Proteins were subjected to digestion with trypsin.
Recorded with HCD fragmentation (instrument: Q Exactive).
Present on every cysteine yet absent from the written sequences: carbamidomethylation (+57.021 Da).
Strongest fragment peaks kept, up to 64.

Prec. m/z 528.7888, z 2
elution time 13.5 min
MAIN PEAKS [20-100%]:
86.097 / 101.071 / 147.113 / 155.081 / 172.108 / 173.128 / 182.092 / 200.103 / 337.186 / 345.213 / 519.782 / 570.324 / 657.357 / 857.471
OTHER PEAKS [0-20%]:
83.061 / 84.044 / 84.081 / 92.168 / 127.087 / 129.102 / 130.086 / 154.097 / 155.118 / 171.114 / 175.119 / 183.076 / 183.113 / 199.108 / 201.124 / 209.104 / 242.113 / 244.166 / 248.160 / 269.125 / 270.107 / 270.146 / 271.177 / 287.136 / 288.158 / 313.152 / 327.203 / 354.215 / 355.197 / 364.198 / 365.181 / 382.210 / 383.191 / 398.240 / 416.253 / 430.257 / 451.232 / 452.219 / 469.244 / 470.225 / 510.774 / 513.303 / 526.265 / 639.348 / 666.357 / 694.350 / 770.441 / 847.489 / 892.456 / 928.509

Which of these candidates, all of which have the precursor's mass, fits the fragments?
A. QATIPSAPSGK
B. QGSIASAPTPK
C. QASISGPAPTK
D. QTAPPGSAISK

QASISGPAPTK, option C. b and y ions that find a matching peak: 4 for A, 5 for B, 12 for C and 2 for D.

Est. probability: 0.99
Marked peaks: Imm-Q-NH3 (84.044) | Imm-K-NH3 (84.081) | Imm-L/I (86.097) | a1 (101.071) | internal GP-CO (127.087) | y1-H2O (129.102) | y1-NH3 (130.086) | y1 (147.113) | internal GP (155.081) | internal PT-CO (171.114) | a2 (172.108) | internal SI-CO (173.128) | b2-H2O (182.092) | b2-NH3 (183.076) | internal SI-H2O (183.113) | internal PT (199.108) | b2 (200.103) | internal SI (201.124) | internal SGP (242.113) | y2 (248.160) | b3-H2O (269.125) | b3-NH3 (270.107) | internal APT (270.146) | b3 (287.136) | internal SIS (288.158) | internal SGPA (313.152) | y3-H2O (327.203) | y3 (345.213) | internal ISGP (355.197) | b4-H2O (382.210) | b4-NH3 (383.191) | y4-H2O (398.240) | y4 (416.253) | b5-H2O (469.244) | b5-NH3 (470.225) | y5 (513.303) | prec-H2O²⁺ (519.782) | b6-H2O (526.265) | y6 (570.324) | y7-H2O (639.348) | y7 (657.357) | b8-H2O (694.350) | y8 (770.441) | y9 (857.471) | b10-H2O (892.456) | y10 (928.509)